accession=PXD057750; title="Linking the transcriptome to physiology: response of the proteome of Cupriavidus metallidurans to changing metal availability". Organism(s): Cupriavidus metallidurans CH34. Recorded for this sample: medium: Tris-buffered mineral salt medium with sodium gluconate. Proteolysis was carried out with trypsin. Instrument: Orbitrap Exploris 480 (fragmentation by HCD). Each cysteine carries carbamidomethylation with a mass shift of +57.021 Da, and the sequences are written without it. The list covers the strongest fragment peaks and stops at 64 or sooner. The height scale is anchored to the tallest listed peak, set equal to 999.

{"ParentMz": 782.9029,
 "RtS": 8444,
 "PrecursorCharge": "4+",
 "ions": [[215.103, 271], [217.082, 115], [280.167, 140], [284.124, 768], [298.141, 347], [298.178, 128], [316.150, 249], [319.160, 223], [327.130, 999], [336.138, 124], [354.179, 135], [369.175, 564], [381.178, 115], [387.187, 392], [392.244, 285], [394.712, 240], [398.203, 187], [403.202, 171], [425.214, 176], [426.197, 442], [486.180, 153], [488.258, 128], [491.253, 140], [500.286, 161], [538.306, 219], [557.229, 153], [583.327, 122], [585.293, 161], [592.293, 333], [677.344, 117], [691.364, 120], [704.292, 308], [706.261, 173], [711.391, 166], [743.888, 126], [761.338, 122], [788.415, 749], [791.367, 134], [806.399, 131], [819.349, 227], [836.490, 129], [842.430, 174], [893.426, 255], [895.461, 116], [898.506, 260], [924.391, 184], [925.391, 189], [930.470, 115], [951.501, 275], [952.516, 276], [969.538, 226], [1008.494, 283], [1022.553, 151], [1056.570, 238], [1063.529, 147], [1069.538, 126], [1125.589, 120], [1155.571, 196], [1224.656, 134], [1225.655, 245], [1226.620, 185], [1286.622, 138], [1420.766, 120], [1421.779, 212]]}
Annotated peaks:
215.10 b2
284.12 int. PAD
298.14 b3-H2O
316.15 b3
354.18 int. PANA
369.18 b4-H2O
387.19 b4
392.24 y8^2
425.21 int. PANAA
743.89 y15^2
842.43 y17-NH3^2
898.51 y9
952.52 y10-NH3
969.54 y10
1056.57 y11
Best match: DVTAIAGPASEGM(ox)LVTLPADFSADPANAALVK
Certainty: fairly high
Formula: C137H222N34O47S; Monoisotopic mass: 3127.5747 Da; Share of listed intensity explained: 31%; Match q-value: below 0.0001; Protein: Leucine/isoleucine/valine transporter subunit, periplasmic-binding component of ABC superfamily (livK1, Q1LKG9); Protein positions: 261-292; Neutral mass: 3127.582 Da; Order not fixed by the main ion series: D1-V2, I5-L17, P18-F21, P25-K32